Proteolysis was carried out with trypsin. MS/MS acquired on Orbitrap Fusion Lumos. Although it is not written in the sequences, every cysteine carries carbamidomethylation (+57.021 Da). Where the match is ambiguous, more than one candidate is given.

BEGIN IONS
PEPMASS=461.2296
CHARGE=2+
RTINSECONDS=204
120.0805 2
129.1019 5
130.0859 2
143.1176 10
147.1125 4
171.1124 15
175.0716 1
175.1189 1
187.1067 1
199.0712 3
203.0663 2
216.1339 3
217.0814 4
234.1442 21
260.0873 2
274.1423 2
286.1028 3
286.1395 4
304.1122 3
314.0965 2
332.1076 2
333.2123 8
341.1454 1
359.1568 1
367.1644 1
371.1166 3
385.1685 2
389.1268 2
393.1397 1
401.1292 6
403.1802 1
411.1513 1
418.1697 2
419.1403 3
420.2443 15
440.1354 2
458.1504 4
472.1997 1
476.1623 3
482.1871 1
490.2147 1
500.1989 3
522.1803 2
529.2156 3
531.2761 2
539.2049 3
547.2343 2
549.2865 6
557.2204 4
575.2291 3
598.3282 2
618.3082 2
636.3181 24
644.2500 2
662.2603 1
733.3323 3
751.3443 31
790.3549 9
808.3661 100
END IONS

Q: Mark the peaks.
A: 129.1019 (y1-H2O) | 130.0859 (y1-NH3) | 143.1176 (a2) | 147.1125 (y1) | 171.1124 (b2) | 175.0716 (int DS-CO) | 187.1067 (int SV) | 199.0712 (int SE-H2O) | 203.0663 (int DS) | 216.1339 (y2-H2O) | 217.0814 (int SE) | 234.1442 (y2) | 260.0873 (int GDS) | 286.1028 (int SES-H2O) | 286.1395 (b3) | 304.1122 (int SES) | 314.0965 (int DSE-H2O) | 332.1076 (int DSE) | 333.2123 (y3) | 389.1268 (int GDSE) | 403.1802 (int SESV) | 419.1403 (int DSES) | 420.2443 (y4) | 531.2761 (y5-H2O) | 549.2865 (y5) | 618.3082 (y6-H2O) | 636.3181 (y6) | 733.3323 (y7-H2O) | 751.3443 (y7) | 790.3549 (y8-H2O) | 808.3661 (y8)

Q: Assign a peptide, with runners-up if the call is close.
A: LGDSESVSK (99%)

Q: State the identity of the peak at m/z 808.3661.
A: The ion y8 gives the peak at m/z 808.3661; it corresponds to the last 8 residues (GDSESVSK), charge 1+.

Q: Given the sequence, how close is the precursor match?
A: Taking 461.2298 as the calculated m/z, the error equals -0.5 ppm.

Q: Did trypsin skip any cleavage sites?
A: None present.